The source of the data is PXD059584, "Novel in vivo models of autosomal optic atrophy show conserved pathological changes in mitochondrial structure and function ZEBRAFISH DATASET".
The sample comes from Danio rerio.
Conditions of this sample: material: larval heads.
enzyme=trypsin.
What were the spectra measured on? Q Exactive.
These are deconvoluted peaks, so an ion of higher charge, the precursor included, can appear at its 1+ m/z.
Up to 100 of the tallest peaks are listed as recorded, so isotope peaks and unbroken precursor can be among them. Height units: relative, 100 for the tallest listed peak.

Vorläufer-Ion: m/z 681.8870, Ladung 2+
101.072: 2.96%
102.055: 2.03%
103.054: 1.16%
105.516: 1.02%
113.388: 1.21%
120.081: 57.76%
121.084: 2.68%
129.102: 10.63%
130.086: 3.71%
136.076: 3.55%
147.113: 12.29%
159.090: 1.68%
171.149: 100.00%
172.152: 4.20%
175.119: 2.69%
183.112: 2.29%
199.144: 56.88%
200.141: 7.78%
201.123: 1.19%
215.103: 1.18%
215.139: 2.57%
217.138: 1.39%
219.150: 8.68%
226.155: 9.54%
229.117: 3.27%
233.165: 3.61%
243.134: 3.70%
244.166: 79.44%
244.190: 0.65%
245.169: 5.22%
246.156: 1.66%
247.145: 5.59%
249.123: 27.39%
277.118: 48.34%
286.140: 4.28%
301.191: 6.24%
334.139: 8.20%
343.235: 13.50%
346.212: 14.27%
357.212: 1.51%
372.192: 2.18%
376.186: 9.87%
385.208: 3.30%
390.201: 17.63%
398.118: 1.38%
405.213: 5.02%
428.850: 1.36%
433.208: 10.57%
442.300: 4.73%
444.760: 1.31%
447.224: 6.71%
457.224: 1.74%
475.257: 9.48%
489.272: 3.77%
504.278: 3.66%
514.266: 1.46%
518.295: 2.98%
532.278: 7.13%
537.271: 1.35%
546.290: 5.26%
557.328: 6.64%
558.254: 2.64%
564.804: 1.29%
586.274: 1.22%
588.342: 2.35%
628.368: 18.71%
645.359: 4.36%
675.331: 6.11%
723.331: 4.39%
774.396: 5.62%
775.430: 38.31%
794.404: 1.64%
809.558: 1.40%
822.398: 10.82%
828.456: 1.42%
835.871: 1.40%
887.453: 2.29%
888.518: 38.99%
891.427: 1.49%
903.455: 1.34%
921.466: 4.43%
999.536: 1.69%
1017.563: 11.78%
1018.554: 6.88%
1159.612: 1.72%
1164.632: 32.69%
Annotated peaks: y1 +K (147.113), y2 +P (244.166), y3 +V (343.235), y4 +V (442.300), y5 +D (557.328), y6 +A (628.368), y7 +F (775.430), y8 +L (888.518), y8++ (444.760), y9 +E (1017.563), y10 +F (1164.632), b2 +VV (199.144), b3 +F (346.212), b4 +E (475.257), b5 +L (588.342), b8 +FAD (921.466), y1-H2O (129.102), y1-NH3 (130.086), y2-H2O (226.155), b8-H2O (903.455), a2 (171.149), int(DV) (215.103), int(EL-CO) (215.139), int(VF-CO) (219.150), int(EL) (243.134), int(VF) (247.145), int(FE-CO) (249.123), int(FE) (277.118), int(ADV) (286.140), int(FAD) (334.139), int(FEL-H2O) (372.192), int(VFE) (376.186), int(ADVV) (385.208), int(FEL) (390.201), int(FADV) (433.208), int(LFAD) (447.224), int(VFEL) (489.272), int(FELF) (537.271), immonium E (102.055), immonium F (120.081), immonium F isotope (121.084), a2 isotope (172.152), y2 isotope (245.169)
Suggested sequence: VVFELFADVVPK (99%)
Modified residues: none
Precursor error: -0.0 ppm
Share of listed intensity explained: 84%
Backbone bonds with an ion: 10 of 11
Source protein: Peptidyl-prolyl cis-trans isomerase D (ppid, Q6IQL7)
Protein positions: 32-43
Taxon: Danio rerio